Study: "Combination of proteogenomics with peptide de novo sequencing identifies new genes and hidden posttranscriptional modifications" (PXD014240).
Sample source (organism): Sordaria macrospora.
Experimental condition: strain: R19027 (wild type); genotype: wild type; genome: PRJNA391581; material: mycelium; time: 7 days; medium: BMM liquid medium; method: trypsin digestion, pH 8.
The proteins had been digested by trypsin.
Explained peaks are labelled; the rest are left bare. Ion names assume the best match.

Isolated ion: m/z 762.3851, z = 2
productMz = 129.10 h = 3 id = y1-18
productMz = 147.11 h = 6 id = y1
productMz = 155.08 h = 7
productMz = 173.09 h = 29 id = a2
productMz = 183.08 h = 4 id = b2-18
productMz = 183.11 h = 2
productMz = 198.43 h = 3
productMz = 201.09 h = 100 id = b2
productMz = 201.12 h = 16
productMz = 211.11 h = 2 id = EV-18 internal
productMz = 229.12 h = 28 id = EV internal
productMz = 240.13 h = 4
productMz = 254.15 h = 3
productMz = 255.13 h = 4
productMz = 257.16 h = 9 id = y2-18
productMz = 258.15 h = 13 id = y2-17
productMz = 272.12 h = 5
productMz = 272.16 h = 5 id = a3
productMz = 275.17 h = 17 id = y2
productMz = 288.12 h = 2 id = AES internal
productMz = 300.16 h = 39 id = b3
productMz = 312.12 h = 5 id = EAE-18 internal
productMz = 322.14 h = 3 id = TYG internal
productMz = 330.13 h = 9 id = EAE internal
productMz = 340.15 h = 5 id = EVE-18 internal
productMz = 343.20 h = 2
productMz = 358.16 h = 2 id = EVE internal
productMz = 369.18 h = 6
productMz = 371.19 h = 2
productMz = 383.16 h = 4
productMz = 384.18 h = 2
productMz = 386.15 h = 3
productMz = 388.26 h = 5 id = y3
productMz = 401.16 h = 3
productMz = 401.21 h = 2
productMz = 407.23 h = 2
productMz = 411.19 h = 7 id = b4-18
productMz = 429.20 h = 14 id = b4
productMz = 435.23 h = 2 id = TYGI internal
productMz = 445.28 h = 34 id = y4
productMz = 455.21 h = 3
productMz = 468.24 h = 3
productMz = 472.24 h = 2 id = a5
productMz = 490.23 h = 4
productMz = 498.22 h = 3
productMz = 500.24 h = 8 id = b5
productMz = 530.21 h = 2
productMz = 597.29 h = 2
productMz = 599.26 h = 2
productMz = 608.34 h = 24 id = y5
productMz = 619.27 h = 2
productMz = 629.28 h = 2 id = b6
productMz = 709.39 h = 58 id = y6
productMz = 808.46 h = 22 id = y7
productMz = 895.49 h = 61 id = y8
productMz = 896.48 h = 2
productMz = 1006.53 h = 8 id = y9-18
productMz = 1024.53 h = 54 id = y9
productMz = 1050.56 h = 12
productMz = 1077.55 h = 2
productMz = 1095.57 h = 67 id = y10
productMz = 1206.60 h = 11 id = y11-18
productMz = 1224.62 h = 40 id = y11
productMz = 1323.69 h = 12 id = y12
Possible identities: {"AEVEAESVTYGIQK": 0.99}
Formula: C66H106N16O25
Monoisotopic mass: 1522.7515 Da
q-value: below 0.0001
From protein: Pre-mRNA-processing factor 39 (SMACR_04574, A0A8S9A5R6)
Observed mass: 1522.756 Da
Stretches of unproven order: A1-E2